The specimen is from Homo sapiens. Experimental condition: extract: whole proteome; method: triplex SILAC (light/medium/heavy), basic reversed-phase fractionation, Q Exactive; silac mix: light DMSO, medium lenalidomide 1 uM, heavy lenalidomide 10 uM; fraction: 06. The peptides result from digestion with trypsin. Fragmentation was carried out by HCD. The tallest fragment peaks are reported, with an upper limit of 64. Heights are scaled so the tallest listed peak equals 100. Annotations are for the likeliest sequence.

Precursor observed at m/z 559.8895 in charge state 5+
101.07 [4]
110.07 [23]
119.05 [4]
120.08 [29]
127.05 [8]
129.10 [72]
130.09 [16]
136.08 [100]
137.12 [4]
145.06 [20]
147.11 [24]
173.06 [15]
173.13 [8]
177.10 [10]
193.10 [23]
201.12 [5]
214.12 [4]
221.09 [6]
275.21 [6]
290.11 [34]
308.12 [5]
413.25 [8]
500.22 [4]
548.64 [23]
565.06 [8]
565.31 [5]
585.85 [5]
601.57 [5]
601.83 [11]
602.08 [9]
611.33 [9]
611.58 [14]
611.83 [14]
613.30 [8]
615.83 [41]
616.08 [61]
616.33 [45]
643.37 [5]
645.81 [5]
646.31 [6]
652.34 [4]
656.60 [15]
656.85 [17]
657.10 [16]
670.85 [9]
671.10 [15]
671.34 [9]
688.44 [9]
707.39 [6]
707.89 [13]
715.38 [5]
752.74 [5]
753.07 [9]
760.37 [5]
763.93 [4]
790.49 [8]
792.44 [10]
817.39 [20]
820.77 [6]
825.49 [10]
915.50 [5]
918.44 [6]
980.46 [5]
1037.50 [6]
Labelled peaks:
- y1 +K, 147.11
- y2 +K, 275.21
- y6, 688.44
- y7 +H, 825.49
- y7++, 413.25
- y10++ +VFV, 585.85
- y11++ +D, 643.37
- y12++ +E, 707.89
- y14+++ +TK, 548.64
- y19+++, 752.74
- y21+++ +GF, 820.77
- b2 +N[Deamidated]G, 173.06
- y1-H2O, 129.10
- y1-NH3, 130.09
- a2, 145.06
- a3, 308.12
- int. NRND, 500.22
- immonium Q, 101.07
- immonium H, 110.07
- immonium F, 120.08
- immonium Y, 136.08
- y19+++ 13C, 753.07
Possible identities:
* N[Deamidated]GYGFINRNDTKEDVFVHQTAIKK [near certain, 98%]
Modifications: deamidation on N1; Formula: C124H191N35O39; Bonds covered: 11 of 23; Precursor neutral mass: 2794.411 Da; Order not fixed by the main ion series: N1-G2, G4-F5, I6-D10, T11-K12, V15-V17, Q19-I22